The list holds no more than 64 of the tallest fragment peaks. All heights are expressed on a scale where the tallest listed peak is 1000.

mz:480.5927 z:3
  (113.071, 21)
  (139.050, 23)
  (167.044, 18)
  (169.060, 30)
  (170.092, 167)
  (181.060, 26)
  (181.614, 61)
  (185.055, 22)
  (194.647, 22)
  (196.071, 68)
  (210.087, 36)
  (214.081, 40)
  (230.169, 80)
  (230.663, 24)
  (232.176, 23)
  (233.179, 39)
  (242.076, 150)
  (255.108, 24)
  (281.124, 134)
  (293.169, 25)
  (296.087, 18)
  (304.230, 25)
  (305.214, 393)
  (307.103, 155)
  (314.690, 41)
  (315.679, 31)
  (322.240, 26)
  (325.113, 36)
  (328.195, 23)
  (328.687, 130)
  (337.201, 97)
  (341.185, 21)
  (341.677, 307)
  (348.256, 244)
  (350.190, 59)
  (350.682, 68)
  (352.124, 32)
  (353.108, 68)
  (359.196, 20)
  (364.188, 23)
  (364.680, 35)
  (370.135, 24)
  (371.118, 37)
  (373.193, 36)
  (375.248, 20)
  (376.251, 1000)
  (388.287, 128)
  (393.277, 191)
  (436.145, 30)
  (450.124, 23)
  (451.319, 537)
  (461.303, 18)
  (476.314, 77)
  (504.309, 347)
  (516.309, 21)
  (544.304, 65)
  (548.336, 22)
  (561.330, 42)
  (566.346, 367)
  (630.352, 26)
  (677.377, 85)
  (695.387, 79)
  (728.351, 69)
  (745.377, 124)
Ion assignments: y1 451.319 | y2 566.346 | y3 695.387 | b4 745.377 | b4++ 373.193 | y2-H2O 548.336 | y3-H2O 677.377 | b4-H2O++ 364.188 | intact tag 305.214
Rank 1: (tmtpro)-HSSEEDK(tmtpro)
Reliability: 85%
Theoretical neutral mass: 1438.7549 Da
Explained intensity: 27%
Bonds covered: 3 of 6
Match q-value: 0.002
Source protein: Serine/threonine-protein kinase PRP4 homolog (PRP4K, Q13523)
Taxon: Homo sapiens
Precursor neutral mass: 1438.756 Da

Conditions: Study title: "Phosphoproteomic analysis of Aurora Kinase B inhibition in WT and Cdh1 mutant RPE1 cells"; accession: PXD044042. Origin (species): Homo sapiens. Sample details: strain: RPE1; material: cells; tmt mix: wild type and Cdh1 mutant, barasertib and untreated. Digestion: trypsin. Recorded with HCD fragmentation (instrument: Orbitrap Eclipse).